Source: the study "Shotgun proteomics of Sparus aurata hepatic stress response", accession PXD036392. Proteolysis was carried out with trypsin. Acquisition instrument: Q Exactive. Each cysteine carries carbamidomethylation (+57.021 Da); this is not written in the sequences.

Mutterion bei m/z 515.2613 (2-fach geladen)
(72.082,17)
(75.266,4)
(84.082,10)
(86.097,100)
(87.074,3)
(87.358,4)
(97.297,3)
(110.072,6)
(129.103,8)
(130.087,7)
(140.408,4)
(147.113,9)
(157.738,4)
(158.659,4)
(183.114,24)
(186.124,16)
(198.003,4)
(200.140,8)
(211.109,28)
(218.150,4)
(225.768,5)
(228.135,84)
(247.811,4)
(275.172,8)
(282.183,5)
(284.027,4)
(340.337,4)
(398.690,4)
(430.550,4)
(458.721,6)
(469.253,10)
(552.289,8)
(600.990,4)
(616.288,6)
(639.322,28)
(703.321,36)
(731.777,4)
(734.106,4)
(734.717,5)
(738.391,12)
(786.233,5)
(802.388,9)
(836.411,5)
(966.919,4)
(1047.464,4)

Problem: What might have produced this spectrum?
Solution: {"LNVSM[+15.9949]GHGAK": "99%"}

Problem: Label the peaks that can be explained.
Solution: Imm-L/I = 86.097; b2 = 228.135; y7 = 703.321; b2-17 = 211.109; y7-64 = 639.322; Imm-V = 72.082; y8-64 = 738.391; Imm-K-17 = 84.082; y5 = 469.253; y1 = 147.113; y8 = 802.388; y3 = 275.172; y1-18 = 129.103; a2 = 200.140; y6-64 = 552.289; y1-17 = 130.087; y6 = 616.288; y9^2 = 458.721; Imm-H = 110.072; y2 = 218.150

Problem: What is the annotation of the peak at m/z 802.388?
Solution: Ion: y8. m/z: 802.388. Corresponds to the last 8 residues (VSMGHGAK), charge 1+.

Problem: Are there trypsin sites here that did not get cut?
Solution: No missed sites.